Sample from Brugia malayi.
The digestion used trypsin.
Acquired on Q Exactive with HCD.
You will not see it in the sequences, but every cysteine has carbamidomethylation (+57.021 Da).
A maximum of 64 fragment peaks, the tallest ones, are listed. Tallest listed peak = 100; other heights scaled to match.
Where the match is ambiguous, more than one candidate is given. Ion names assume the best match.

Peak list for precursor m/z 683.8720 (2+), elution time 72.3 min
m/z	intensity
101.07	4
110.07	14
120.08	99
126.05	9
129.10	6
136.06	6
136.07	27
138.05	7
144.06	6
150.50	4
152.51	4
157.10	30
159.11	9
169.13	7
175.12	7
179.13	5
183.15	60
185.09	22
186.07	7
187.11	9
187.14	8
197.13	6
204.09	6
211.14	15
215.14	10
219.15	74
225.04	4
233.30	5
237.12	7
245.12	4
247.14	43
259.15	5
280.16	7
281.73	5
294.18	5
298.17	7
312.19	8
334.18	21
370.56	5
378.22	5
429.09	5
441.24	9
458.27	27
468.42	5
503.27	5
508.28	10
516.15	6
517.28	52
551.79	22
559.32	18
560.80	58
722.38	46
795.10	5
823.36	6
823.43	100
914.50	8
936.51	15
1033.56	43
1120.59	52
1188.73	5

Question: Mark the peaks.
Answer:
  175.12 y(1) +R
  458.27 y(4) +PVS
  559.32 y(5) +T
  722.38 y(6) +Y
  823.43 y(7) +T
  936.51 y(8) +I
  1033.56 y(9) +P
  517.28 y(9)^2+
  1120.59 y(10) +S
  560.80 y(10)^2+
  247.14 b(2) +FV
  334.18 b(3) +S
  245.12 y(2)-NH3
  441.24 y(4)-NH3
  508.28 y(9)-H2O^2+
  551.79 y(10)-H2O^2+
  219.15 a(2)
  157.10 int SP-CO
  159.11 int VS-CO
  169.13 int PV-CO
  183.15 int PI-CO
  185.09 int SP
  187.11 int VS
  187.14 int IT-CO
  197.13 int PV
  211.14 int PI
  215.14 int IT
  280.16 int SPI-H2O
  294.18 int PIT-H2O
  298.17 int SPI
  312.19 int PIT
  120.08 immonium F
  136.07 immonium Y

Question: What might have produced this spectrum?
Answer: FVSPITYTPVSR, 0.99

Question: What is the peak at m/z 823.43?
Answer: m/z: 823.43 | Ion: y(7) | Description: the last 7 residues (TYTPVSR), charge 1+

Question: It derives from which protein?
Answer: ShTK domain containing protein (Bma-asp-4, A0A4E9FEQ9), residues 273 to 284; the same sequence is also encoded elsewhere (other genes: 1).